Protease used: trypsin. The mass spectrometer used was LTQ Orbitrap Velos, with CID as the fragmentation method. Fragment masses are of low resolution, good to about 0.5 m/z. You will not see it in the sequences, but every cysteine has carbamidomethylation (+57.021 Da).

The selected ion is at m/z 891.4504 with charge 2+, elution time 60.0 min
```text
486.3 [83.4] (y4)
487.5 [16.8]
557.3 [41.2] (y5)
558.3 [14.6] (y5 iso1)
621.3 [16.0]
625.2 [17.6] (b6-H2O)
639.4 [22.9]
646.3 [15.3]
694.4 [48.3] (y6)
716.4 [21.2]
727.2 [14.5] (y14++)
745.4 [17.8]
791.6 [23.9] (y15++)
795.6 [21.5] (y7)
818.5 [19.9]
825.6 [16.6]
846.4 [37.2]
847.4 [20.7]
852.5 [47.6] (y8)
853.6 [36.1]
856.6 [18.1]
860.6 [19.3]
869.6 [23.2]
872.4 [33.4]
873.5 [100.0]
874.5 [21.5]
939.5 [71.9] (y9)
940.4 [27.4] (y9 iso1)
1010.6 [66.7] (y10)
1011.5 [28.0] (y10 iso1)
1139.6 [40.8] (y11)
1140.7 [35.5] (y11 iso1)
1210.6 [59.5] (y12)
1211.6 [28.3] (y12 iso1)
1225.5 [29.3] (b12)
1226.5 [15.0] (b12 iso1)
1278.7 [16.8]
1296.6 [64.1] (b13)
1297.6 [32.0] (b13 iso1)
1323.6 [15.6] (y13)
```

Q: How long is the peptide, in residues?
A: It contains 17 residues.

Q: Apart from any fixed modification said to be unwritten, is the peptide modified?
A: No.

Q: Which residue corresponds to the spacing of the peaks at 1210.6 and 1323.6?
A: Gap: 113.0 | Match: leucine or isoleucine (L/I) | Residue mass: 113.1

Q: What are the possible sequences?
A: TVEELAEASGTHAPTLR 0.99

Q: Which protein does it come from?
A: O-methyltransferase (MXAN_3569, Q1D6G4), residues 29 to 45.

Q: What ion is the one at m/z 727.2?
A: m/z 727.2 represents y14++, namely the last 14 residues (ELAEASGTHAPTLR), charge 2+.